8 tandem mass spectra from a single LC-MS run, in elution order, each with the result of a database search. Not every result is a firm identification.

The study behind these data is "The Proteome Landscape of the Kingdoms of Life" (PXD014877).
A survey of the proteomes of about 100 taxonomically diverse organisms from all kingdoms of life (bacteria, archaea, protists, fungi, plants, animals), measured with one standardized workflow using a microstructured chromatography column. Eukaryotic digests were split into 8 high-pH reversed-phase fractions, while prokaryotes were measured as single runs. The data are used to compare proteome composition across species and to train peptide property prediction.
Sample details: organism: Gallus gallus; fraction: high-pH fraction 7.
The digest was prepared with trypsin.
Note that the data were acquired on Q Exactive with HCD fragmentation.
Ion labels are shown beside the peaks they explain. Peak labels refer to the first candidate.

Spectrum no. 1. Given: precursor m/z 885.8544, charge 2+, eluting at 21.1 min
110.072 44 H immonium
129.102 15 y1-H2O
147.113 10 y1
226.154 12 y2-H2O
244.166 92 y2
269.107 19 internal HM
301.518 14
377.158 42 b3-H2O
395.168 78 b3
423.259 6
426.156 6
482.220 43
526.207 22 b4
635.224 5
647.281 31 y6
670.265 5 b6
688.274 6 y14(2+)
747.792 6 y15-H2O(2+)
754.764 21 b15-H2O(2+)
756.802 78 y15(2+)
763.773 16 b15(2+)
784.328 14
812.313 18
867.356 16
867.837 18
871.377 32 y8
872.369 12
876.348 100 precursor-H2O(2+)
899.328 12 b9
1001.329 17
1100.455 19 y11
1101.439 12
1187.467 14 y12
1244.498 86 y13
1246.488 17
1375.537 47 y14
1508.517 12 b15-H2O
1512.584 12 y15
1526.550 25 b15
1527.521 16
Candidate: EQHMGSGGDSHGC[Carbamidomethyl]GEPK via the M+1 peak - 99%
Chemical formula: C68H104N24O28S2 | Intensity explained: 80% | Bonds covered: 9 of 16 | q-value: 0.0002

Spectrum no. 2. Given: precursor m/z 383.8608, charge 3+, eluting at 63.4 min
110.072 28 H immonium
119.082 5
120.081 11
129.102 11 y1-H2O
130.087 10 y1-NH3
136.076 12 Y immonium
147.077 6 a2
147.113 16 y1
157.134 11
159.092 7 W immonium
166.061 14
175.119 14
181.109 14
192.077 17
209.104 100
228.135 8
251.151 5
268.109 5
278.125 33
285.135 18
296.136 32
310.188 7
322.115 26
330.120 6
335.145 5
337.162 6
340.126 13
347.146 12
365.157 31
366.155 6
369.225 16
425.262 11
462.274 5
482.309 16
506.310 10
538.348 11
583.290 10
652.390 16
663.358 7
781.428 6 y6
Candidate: SSGHYVSWVK - 60%; or something else - 40%

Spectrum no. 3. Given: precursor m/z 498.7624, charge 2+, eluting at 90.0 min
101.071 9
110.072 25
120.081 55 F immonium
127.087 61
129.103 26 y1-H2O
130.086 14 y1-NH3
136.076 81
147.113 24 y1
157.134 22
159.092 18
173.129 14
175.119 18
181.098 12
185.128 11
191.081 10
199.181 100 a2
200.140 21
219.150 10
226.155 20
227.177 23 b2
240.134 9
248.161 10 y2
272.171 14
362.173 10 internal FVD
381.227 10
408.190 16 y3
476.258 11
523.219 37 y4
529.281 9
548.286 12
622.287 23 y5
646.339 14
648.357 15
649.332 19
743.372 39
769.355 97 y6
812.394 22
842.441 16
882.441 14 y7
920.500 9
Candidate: IIFVDC[Carbamidomethyl]TK via the M+1 peak - 90%
Chemical formula: C45H74N10O13S | Intensity explained: 46% | Bonds covered: 7 of 7 | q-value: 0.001

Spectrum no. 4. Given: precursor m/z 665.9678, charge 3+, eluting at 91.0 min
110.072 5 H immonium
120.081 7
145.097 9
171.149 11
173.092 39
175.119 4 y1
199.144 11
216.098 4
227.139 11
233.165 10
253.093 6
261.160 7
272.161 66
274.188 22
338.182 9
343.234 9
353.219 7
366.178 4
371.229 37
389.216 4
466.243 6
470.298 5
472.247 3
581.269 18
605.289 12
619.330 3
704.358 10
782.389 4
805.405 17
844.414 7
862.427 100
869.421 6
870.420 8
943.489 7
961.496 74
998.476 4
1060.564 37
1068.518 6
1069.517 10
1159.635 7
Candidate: HMNPLMINTDSSNYNSR via the M+2 peak - 25%; or something else - 75%

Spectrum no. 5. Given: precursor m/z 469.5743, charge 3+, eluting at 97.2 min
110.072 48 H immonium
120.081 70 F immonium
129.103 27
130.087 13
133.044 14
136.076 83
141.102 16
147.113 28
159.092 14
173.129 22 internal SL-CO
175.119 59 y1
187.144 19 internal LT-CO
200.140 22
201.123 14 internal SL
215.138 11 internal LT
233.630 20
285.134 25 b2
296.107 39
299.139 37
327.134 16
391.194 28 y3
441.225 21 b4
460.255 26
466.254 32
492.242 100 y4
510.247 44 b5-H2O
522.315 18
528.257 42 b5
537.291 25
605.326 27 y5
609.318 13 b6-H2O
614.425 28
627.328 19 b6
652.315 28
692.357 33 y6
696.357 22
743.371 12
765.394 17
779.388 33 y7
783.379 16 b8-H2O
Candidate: HFGVSVSSLTSER via the M+1 peak - 99%
Chemical formula: C60H96N18O21 | Intensity explained: 55% | Bonds covered: 9 of 12 | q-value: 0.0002

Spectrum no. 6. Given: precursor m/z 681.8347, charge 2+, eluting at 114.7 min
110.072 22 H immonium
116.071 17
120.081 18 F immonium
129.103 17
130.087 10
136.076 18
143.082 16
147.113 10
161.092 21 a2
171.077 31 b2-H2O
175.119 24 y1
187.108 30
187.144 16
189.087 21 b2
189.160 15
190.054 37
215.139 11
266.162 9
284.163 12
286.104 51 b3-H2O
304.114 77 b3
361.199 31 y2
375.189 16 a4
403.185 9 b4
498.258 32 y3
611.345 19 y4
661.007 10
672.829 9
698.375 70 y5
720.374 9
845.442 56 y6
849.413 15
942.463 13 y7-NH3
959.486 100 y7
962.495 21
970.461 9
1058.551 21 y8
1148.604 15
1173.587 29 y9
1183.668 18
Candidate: STDVNFSLHWR via the M+1 peak - 99%
Chemical formula: C61H88N18O18 | Intensity explained: 67% | Bonds covered: 9 of 10 | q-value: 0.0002

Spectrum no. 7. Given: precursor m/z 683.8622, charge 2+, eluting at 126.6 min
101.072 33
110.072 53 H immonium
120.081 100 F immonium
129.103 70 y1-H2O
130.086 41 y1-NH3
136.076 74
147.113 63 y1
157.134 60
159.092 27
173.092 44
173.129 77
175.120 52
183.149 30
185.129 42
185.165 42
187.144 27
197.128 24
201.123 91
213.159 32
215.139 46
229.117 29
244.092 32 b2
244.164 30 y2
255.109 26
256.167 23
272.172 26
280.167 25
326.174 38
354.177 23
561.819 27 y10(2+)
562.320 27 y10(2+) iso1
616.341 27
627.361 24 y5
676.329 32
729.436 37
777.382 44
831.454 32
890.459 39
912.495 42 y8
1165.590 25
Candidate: ENPLDAVVFHPK via the M+1 peak - 70%; or something else - 30%

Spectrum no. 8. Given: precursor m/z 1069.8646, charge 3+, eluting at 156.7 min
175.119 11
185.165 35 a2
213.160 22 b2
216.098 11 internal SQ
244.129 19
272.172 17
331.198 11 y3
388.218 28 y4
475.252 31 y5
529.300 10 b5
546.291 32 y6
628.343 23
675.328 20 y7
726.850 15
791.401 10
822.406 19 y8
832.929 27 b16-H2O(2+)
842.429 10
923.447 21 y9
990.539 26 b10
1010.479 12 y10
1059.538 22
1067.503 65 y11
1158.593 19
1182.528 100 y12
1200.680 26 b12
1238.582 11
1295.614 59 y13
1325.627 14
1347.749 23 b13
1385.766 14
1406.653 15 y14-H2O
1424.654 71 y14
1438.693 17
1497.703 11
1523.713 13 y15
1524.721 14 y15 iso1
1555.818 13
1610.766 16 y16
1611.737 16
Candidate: LVSQTGPVHAPIFTM[Oxidation]SVEIDGSTFEASGPSK via the M+2 peak - 99%
Chemical formula: C141H221N35O48S | Intensity explained: 74% | Bonds covered: 19 of 30 | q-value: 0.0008